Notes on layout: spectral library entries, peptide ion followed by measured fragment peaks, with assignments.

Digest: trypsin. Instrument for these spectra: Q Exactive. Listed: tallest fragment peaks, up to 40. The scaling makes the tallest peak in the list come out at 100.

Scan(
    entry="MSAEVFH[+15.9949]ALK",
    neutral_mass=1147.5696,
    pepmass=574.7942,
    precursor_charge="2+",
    peaks=[(102.06, 17, "imm(E)"), (104.05, 100, "imm(M)"), (110.07, 24, "imm(H)"), (120.08, 60, "imm(F)"), (129.10, 51, "y1-H2O"), (130.09, 14, "y1-NH3"), (136.08, 51), (146.06, 62), (147.11, 28, "y1"), (159.08, 20, "internal-SA"), (173.09, 17, "internal-AE-CO"), (191.09, 52, "a2"), (201.07, 43, "b2-H2O"), (201.09, 30, "internal-AE"), (219.08, 27, "b2"), (260.20, 13, "y2"), (261.16, 27), (272.11, 42, "b3-H2O"), (283.12, 13), (288.12, 26, "internal-SAE"), (290.12, 11, "b3"), (300.15, 9, "internal-AEV"), (301.13, 18, "internal-FH[+15.9949]"), (331.23, 26, "y3"), (372.17, 26, "internal-FH[+15.9949]A"), (400.20, 21, "internal-VFH[+15.9949]"), (467.26, 21, "y4-NH3"), (471.24, 38, "internal-VFH[+15.9949]A"), (484.29, 13, "y4"), (511.23, 11), (532.33, 11), (582.27, 31), (600.28, 11), (631.36, 60, "y5"), (730.43, 52, "y6"), (821.41, 20), (859.46, 10, "y7"), (930.50, 19, "y8"), (1017.54, 15, "y9"), (1018.53, 10)]
)
Conf.: probable